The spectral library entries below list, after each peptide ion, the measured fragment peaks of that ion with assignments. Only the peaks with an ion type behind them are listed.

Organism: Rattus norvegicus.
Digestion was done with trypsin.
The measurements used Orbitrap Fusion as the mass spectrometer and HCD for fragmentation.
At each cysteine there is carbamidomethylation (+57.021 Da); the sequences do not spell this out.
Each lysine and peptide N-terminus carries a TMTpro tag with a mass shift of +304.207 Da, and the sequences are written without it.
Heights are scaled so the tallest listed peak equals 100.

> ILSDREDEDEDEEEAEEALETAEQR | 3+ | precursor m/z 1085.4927
158.092, 10 "y1-NH3"
173.092, 10 "int. TA"
175.119, 53 "y1"
201.087, 20 "int. EA"
241.082, 10 "int. EE-H2O"
259.093, 21 "int. EE"
286.151, 19 "y2-NH3"
303.178, 100 "y2"
305.214, 29 "cleaved tag"
330.129, 12 "int. EEA"
374.119, 10 "int. EDE"
390.304, 18 "a1"
418.299, 55 "b1"
432.220, 13 "y3"
445.275, 11 "b5++"
503.257, 17 "y4"
531.383, 22 "b2"
567.310, 76 "b7++"
587.279, 10 "y5-NH3"
604.305, 76 "y5"
631.831, 16 "b8++"
689.344, 84 "b9++"
733.347, 40 "y6"
733.441, 41 "b4"
753.866, 25 "b10++"
811.379, 98 "b11++"
846.431, 35 "y7"
875.899, 21 "b12++"
876.400, 27 "b12++ M+1"
917.468, 53 "y8"
940.421, 35 "b13++"
1004.942, 54 "b14++"
1040.462, 37 "b15++"
1046.511, 41 "y9"
1079.821, 54 "precursor-NH3+++"
1104.983, 39 "b16++"
1169.505, 25 "b17++"
1175.554, 24 "y10"
1205.021, 20 "b18++"
1246.589, 20 "y11"
1247.591, 28 "y11 M+1"
1261.519, 13 "y21++"
1375.632, 18 "y12"
1633.720, 25 "y14"
1877.789, 20 "y16"
Probability: 0.99

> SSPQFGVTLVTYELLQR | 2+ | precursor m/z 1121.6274
136.076, 7 "immonium Y"
175.119, 42 "y1"
226.119, 18 "int. PQ"
243.134, 6 "int. EL"
286.151, 11 "y2-NH3"
303.178, 7 "y2"
305.214, 39 "cleaved tag"
364.252, 15 "a1"
392.247, 100 "b1"
394.161, 8 "int. TYE"
416.262, 7 "y3"
451.284, 30 "a2"
461.268, 26 "b2-H2O"
479.279, 81 "b2"
529.277, 6 "int. PQFGV"
529.346, 35 "y4"
658.389, 6 "y5"
676.395, 8 "a4"
704.390, 40 "b4"
821.453, 12 "y6"
823.464, 17 "a5"
851.459, 9 "b5"
908.474, 6 "b6"
922.499, 16 "y7"
1007.548, 18 "b7"
1021.567, 15 "y8"
1108.594, 6 "b8"
1134.652, 13 "y9"
1235.701, 15 "y10"
1236.702, 22 "y10 M+1"
1391.791, 15 "y12"
1763.969, 10 "y15"
Probability: 0.99

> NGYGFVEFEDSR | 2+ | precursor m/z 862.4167
120.081, 7 "immonium F"
158.092, 5 "y1-NH3"
175.119, 15 "y1"
229.118, 3 "int. VE"
245.125, 7 "y2-NH3"
262.151, 100 "y2"
305.215, 10 "cleaved tag"
360.152, 3 "y3-NH3"
377.178, 10 "y3"
391.263, 3 "a1"
419.258, 9 "b1"
476.279, 8 "b2"
611.347, 5 "a3"
639.343, 6 "b3"
653.289, 13 "y5"
696.364, 8 "b4"
815.438, 5 "a5"
843.432, 12 "b5"
853.905, 4 "precursor-NH3++"
942.501, 5 "b6"
1071.545, 5 "b7"
1085.491, 4 "y9"
1305.574, 6 "y11"
1462.681, 4 "b10"
Probability: 0.99